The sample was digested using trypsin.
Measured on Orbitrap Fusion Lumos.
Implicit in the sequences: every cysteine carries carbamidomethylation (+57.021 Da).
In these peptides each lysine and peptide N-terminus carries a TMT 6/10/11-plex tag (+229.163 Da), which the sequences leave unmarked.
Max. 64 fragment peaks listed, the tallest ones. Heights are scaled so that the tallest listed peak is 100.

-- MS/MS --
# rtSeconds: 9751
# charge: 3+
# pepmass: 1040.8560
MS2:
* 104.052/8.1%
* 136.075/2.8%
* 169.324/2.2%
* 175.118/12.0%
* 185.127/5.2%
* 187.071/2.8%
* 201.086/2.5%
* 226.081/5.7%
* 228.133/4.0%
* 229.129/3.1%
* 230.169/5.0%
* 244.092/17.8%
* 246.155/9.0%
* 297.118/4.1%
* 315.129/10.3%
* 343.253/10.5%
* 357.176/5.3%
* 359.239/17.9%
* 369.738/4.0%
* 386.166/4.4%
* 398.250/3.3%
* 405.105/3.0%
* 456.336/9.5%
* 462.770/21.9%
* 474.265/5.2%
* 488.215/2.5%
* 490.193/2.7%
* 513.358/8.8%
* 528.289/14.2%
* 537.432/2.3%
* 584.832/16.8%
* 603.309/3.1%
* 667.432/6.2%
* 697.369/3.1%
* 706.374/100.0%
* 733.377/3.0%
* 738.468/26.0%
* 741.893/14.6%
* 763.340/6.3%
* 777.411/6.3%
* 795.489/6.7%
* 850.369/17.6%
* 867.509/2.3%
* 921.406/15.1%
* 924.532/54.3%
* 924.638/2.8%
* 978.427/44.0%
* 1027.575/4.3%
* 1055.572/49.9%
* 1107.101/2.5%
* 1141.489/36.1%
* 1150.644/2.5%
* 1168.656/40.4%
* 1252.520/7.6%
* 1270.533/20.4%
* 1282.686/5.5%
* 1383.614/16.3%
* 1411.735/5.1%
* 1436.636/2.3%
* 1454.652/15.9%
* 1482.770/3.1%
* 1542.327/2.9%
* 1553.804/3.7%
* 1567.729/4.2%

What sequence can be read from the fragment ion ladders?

Precursor at m/z 1040.8560 and 3+, hence neutral mass 3119.546 Da.

The y series is read from the C-terminus and starts from water plus a proton (19.018):
y1 175.118: +156.100 = R
y2 246.155: +71.037 = A
y3 359.239: +113.084 = L/I
y4 474.265: +115.026 = D
y5 603.309: +129.044 = E
y6 763.340: +160.031 = C(+57.02)
y7 850.369: +87.029 = S
y8 921.406: +71.037 = A
y9 978.427: +57.021 = G
y10 1141.489: +163.062 = Y
y11 1270.533: +129.044 = E
y12 1383.614: +113.081 = L/I
y13 1454.652: +71.038 = A
y14 1567.729: +113.077 = L/I
From the end of the y ladder to the whole peptide (MH+): 1552.82 = a gap that this step does not resolve

Here is the b series, read from the N-terminus and starting from a proton (1.007):
b1 343.253: +342.246 = L/I with the terminal +229.16
b2 456.336: +113.083 = L/I
b3 513.358: +57.022 = G
b5 667.432: +154.074 = a gap (could be G + P, in either order)
b6 738.468: +71.036 = A
b7 795.489: +57.021 = G
b8 924.532: +129.043 = E
b9 1055.572: +131.040 = M
b10 1168.656: +113.084 = L/I
b11 1282.686: +114.030 = N
b12 1411.735: +129.049 = E
b13 1482.770: +71.035 = A
b14 1553.804: +71.034 = A

The steps fix LLG<154.074>AGEMLNEAALALEYGASCEDLAR, where a mass stands for residues that they leave open. Each L may be isoleucine.

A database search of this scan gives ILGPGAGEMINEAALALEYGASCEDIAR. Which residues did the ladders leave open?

154.074 = PG (calculated 154.074)
Whole peptide: calculated 3119.547 Da, measured 3119.546.

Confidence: confident
Peaks accounted for:
104.052  immonium M
136.075  immonium Y
175.118  y1+
185.127  internal AL
187.071  internal GE
201.086  internal EA
226.081  internal NE-H2O
228.133  internal IN
229.129  y2-NH3+
230.169  intact tag
244.092  internal NE
246.155  y2+
297.118  internal NEA-H2O
315.129  internal NEA
343.253  b1+
357.176  internal INE
359.239  y3+
386.166  internal NEAA
405.105  internal CED
456.336  b2+
474.265  y4+
488.215  internal EMIN
513.358  b3+
603.309  y5+
667.432  b5+
738.468  b6+
763.340  y6+
795.489  b7+
850.369  y7+
921.406  y8+
924.532  b8+
978.427  y9+
1027.575  a9+
1055.572  b9+
1141.489  y10+
1150.644  b10-H2O+
1168.656  b10+
1252.520  y11-H2O+
1270.533  y11+
1282.686  b11+
1383.614  y12+
1411.735  b12+
1436.636  y13-H2O+
1454.652  y13+
1482.770  b13+
1553.804  b14+
1567.729  y14+